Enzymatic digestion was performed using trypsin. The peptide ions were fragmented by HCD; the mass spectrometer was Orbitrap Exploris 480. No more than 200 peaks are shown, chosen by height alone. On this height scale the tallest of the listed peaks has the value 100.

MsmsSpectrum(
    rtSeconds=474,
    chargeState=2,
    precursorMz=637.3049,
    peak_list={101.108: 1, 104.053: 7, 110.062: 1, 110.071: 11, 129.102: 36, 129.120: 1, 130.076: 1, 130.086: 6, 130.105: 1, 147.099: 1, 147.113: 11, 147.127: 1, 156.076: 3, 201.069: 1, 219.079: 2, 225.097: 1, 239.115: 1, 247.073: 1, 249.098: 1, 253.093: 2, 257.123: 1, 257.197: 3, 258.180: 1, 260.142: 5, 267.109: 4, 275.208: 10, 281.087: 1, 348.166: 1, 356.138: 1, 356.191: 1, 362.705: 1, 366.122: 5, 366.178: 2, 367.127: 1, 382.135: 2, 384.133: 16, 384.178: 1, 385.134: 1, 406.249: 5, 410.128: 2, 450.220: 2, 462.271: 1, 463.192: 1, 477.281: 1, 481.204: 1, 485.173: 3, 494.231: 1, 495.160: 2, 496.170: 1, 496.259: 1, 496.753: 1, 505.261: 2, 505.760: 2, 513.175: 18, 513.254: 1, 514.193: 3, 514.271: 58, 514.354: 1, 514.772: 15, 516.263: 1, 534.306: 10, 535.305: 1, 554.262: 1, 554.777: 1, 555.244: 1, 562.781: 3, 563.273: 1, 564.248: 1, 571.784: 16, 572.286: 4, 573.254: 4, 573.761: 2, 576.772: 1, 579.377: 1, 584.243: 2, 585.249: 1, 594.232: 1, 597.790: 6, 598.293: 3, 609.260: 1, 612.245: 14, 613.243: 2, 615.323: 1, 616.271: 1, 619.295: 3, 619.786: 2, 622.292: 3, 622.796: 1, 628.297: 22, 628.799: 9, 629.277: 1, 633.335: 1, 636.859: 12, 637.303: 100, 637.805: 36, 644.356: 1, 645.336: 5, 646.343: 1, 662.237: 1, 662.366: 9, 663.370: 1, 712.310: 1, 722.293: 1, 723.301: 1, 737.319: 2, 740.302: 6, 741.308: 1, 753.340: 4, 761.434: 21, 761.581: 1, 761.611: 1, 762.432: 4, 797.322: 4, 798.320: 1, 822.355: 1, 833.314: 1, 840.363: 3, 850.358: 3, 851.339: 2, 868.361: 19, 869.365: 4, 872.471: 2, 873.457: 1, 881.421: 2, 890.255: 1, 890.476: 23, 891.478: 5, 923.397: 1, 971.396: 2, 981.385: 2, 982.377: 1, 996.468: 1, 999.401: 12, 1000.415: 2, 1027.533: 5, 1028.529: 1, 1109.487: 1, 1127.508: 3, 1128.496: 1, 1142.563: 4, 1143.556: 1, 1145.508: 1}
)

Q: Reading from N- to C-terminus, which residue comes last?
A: K, that is, lysine.

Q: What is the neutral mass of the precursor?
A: (m/z − 1.00728) × 2 = 1272.595 Da.

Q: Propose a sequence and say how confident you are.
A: MDHEVQGAMKK [very high, 99%]

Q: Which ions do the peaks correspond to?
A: {"101.108": "Imm-K", "104.053": "Imm-M", "110.071": "Imm-H", "129.102": "y1-H2O", "130.086": "y1-NH3", "147.113": "y1", "219.079": "a2", "225.097": "int(DH-CO)", "239.115": "int(HE-CO)", "247.073": "b2", "249.098": "int(HE-H2O)", "253.093": "int(DH)", "257.123": "int(QGA)", "257.197": "y2-H2O", "258.180": "y2-NH3", "260.142": "int(MK)", "267.109": "int(HE)", "275.208": "y2", "348.166": "int(HEV-H2O)", "356.138": "a3", "356.191": "int(VQGA)", "366.122": "b3-H2O", "366.178": "int(HEV)", "367.127": "b3-H2O 13C", "382.135": "int(DHE)", "384.133": "b3", "385.134": "b3 13C", "406.249": "y3", "477.281": "y4", "481.204": "int(DHEV)", "494.231": "int(HEVQ)", "495.160": "b4-H2O", "505.261": "y9-H2O^2", "505.760": "y9-H2O^2 13C", "513.175": "b4", "514.271": "y9^2", "514.772": "y9^2 13C", "534.306": "y5", "535.305": "y5 13C", "555.244": "b10-H2O^2", "562.781": "y10-H2O^2", "563.273": "y10-NH3^2", "564.248": "b10^2", "571.784": "y10^2", "572.286": "y10^2 13C", "594.232": "b5-H2O", "612.245": "b5", "613.243": "b5 13C", "628.297": "p-H2O^2", "628.799": "p-H2O^2 13C", "637.303": "p^2", "637.805": "p^2 13C", "645.336": "y6-NH3", "646.343": "y6-NH3 13C", "662.366": "y6", "663.370": "y6 13C", "712.310": "a6", "722.293": "b6-H2O", "740.302": "b6", "741.308": "b6 13C", "761.434": "y7", "762.432": "y7 13C", "797.322": "b7", "798.320": "b7 13C", "840.363": "a8", "850.358": "b8-H2O", "851.339": "b8-NH3", "868.361": "b8", "869.365": "b8 13C", "872.471": "y8-H2O", "873.457": "y8-NH3", "890.476": "y8", "891.478": "y8 13C", "981.385": "b9-H2O", "999.401": "b9", "1027.533": "y9", "1028.529": "y9 13C", "1109.487": "b10-H2O", "1142.563": "y10"}